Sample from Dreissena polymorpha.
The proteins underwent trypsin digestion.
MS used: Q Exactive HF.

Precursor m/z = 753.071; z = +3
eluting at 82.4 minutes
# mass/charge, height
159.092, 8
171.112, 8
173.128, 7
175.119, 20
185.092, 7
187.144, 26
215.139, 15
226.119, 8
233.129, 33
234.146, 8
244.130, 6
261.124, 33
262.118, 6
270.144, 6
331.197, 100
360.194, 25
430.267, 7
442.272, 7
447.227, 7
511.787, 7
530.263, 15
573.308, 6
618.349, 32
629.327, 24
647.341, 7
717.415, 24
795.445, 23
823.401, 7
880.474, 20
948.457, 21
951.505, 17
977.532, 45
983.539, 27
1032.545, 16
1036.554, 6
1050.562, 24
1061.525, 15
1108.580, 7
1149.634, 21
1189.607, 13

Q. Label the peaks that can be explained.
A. b2 at 171.112, PS internal at 185.092, PY-CO internal at 233.129, y2 at 234.146, DK internal at 244.130, PY internal at 261.124, GFG internal at 262.118, y3 at 331.197, PYV internal at 360.194, y4 at 430.267, PYVS internal at 447.227, y6 at 618.349, PYVSTV internal at 647.341, y7 at 717.415, b8 at 823.401, y8 at 880.474, y9 at 977.532, b10-H2O at 1032.545, b10 at 1050.562, y10 at 1108.580, b11 at 1149.634

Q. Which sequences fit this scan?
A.
1. LGFGSFVDKVVMPYVSTVPSK (confidence 0.99)

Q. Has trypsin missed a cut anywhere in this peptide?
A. The chain stayed uncut after K9, which makes 1.

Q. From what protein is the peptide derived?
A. Integrin beta (DPMN_036861, A0A9D4MDC5), residues 50 to 70.